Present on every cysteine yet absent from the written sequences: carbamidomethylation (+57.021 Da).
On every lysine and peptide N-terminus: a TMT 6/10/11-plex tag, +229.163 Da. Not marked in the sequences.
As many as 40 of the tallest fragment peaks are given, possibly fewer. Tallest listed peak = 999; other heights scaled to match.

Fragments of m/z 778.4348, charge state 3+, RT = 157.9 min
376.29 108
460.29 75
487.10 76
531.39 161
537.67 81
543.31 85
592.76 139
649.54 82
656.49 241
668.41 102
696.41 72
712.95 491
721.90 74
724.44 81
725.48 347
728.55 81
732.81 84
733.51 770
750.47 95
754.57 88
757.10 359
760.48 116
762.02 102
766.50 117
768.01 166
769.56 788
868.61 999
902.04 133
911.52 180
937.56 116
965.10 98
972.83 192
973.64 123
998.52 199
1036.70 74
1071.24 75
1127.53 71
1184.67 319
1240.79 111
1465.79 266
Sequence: NQALLVPALGESWGHAATIR (confidence 99%)
Modifications: only the fixed ones
Formula: C102[13C]4H170N29[15N]O29
Mass error: -1.2 ppm
Explained intensity: 67%
Source protein: DNA repair protein RAD51 homolog 3 (RAD51C, O43502)
Organism: Homo sapiens
Order taken from the database: N1-A3, P7-A8, A17-R20
Fragment annotation: 460.29 (y4); 531.39 (y5); 543.31 (b3); 592.76 (y11²⁺); 649.54 (y12²⁺); 656.49 (b4); 668.41 (y6); 724.44 (y14-H2O²⁺); 725.48 (y7); 733.51 (y14²⁺); 769.56 (b5); 868.61 (b6); 902.04 (b15²⁺); 911.52 (y8); 937.56 (b16²⁺); 998.52 (y9); 1036.70 (b8); 1071.24 (b19-H2O²⁺); 1127.53 (y10); 1184.67 (y11); 1465.79 (y14)

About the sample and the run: This sample is of Homo sapiens origin. Sample conditions: run type: fraction series; strain: Jurkat; material: cells; health: T-cell acute lymphoblastic leukemia cell line; time: 4 hours; tmt channels: vehicle (DMSO) x3, ALV1 1 µM, ALV2 1 µM; fraction: 22. For digestion, trypsin was used. Instrument: Orbitrap Fusion Lumos; fragmentation: CID. Fragment tolerance: 0.5 m/z.